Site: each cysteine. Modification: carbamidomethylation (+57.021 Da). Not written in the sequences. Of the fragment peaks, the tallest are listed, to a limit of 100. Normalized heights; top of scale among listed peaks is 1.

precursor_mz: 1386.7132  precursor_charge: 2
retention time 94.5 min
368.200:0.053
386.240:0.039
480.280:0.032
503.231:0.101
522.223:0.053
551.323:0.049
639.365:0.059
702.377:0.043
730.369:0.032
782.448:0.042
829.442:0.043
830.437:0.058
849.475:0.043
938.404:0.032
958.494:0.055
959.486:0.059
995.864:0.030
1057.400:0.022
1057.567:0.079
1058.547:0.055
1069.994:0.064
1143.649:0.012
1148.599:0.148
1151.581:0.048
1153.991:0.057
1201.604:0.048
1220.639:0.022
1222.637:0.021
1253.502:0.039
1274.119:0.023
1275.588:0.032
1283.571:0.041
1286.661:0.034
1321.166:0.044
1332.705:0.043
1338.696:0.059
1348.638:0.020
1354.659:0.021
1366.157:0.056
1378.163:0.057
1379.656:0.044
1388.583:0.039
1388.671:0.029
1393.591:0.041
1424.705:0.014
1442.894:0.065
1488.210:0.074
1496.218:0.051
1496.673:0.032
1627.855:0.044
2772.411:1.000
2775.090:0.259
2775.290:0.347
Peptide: LLTLCEVEVYGYLAPTGENVALYGK - high, 90%
Theoretical neutral mass: 2771.4092 Da | Precursor mass error: +1.0 ppm | Intensity explained: 41% | Precursor neutral mass: 2771.412 Da | Residues whose order the peaks leave open: L1-E6, G11-Y12, L13-A14, P15-V20, L22-K25
What each peak is: precursor at 2772.411, y11 at 1148.599, b9 at 1057.567, b8 at 958.494, y5 at 551.323, y12-H2O at 1201.604, y24-H2O 2+ at 1321.166, b7 at 829.442, y13 at 1332.705, y4 at 480.280, b6 at 730.369, b10 at 1220.639

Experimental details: The enzyme used for digestion was trypsin. Instrument | timsTOF Pro.